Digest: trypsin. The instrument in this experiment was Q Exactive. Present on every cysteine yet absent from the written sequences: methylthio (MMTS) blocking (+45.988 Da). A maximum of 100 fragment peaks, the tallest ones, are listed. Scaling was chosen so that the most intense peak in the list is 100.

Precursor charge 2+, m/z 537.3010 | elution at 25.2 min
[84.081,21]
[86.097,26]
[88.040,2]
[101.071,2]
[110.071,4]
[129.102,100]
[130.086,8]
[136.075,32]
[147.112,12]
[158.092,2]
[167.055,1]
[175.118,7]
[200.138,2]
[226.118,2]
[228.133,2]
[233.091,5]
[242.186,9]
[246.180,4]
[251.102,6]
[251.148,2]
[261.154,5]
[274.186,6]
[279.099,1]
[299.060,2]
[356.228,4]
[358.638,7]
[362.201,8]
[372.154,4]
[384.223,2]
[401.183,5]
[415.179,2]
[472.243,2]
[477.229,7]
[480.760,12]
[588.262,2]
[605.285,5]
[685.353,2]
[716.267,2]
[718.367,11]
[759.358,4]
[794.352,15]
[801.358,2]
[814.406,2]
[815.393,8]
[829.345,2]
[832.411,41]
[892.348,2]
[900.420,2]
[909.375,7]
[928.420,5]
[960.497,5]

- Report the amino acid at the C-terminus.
  Lysine, i.e. K.

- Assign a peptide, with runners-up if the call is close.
  IKNLQDTNK
How sure: confident

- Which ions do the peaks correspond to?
  * 84.081 = immonium K-NH3
* 86.097 = immonium L/I
* 88.040 = immonium D
* 101.071 = immonium Q
* 129.102 = y1-H2O
* 130.086 = y1-NH3
* 147.112 = y1
* 242.186 = b2
* 261.154 = y2
* 356.228 = b3
* 362.201 = y3
* 472.243 = y8-NH3 2+
* 477.229 = y4
* 480.760 = y8 2+
* 588.262 = y5-NH3
* 605.285 = y5
* 718.367 = y6
* 814.406 = y7-H2O
* 815.393 = y7-NH3
* 832.411 = y7
* 960.497 = y8

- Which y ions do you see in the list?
  y1, y2, y3, y4, y5, y6, y7 and y8.

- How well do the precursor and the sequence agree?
  The calculated m/z comes out at 537.3011, for an error of -0.2 ppm.

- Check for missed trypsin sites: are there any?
  n = 1; after K2.